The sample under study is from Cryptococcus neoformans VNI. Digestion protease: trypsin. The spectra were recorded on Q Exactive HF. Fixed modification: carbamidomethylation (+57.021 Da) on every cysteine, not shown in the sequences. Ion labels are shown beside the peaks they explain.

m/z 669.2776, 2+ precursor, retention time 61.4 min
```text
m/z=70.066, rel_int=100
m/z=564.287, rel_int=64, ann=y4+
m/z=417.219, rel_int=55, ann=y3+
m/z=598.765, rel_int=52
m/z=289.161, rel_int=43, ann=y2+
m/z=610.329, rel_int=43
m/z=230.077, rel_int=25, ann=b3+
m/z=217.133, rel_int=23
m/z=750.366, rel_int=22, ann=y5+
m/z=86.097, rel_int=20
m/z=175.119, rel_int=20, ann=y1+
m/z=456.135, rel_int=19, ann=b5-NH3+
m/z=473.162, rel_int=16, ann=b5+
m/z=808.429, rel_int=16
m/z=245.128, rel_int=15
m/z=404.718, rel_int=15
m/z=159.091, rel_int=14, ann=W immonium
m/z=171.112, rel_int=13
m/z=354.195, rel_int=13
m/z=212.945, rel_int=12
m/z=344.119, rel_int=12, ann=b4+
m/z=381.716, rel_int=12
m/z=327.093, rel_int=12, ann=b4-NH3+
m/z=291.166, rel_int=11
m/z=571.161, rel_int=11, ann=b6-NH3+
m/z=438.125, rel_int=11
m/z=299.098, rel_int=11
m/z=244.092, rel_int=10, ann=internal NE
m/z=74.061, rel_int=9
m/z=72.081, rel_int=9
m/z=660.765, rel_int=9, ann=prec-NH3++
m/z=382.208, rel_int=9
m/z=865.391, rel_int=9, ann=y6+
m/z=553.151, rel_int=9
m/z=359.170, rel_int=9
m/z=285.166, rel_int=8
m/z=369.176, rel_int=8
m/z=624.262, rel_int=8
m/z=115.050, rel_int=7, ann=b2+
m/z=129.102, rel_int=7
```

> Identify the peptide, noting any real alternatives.
GGDNEDWFQNR
Reliability: 99%
Likely co-fragmented peptide: QRPLDPTPFNDVM[Oxidation]ADGSK (3+), giving b2+ 285.17, y3+ 291.17, b5+ 610.33, y6+ 624.26, b7+ 808.43